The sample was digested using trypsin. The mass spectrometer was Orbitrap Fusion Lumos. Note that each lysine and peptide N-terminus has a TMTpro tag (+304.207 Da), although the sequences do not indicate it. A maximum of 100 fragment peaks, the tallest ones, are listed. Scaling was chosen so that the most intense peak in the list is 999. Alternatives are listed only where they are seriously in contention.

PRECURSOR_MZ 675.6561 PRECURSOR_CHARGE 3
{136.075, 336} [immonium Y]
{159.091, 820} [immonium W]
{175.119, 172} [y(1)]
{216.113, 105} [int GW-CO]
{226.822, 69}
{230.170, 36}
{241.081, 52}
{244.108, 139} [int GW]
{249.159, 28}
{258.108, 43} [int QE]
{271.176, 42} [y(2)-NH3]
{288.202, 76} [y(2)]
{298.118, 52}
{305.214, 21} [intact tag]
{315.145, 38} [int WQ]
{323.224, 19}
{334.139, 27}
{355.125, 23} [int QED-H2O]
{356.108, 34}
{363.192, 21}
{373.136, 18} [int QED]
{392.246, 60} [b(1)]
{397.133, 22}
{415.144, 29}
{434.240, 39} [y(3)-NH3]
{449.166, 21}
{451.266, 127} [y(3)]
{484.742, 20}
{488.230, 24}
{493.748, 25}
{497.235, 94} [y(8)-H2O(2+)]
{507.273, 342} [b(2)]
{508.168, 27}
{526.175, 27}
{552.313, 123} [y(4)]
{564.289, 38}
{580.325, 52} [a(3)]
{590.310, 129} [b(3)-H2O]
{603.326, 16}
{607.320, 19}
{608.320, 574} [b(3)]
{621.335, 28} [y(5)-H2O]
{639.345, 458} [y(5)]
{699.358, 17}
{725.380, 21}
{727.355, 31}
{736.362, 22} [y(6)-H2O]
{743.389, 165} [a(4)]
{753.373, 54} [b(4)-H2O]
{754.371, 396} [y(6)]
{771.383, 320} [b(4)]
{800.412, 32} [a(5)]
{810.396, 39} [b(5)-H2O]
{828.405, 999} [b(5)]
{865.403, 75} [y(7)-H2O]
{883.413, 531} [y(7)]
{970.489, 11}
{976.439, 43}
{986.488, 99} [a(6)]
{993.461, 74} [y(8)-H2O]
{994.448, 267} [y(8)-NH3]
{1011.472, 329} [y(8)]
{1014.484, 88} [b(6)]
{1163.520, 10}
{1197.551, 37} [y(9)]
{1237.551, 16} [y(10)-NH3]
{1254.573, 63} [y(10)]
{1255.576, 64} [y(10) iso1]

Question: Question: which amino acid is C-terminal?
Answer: That is arginine (R).

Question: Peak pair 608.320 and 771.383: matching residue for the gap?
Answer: The gap is 163.063, which matches tyrosine (Y), residue mass 163.063.

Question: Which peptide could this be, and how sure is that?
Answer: SDTYGWQEDSTYIR
Confidence: secure, 99%
Could also be: none

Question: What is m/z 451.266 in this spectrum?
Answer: That peak, m/z 451.266, is y(3): the last 3 residues (YIR), charge 1+.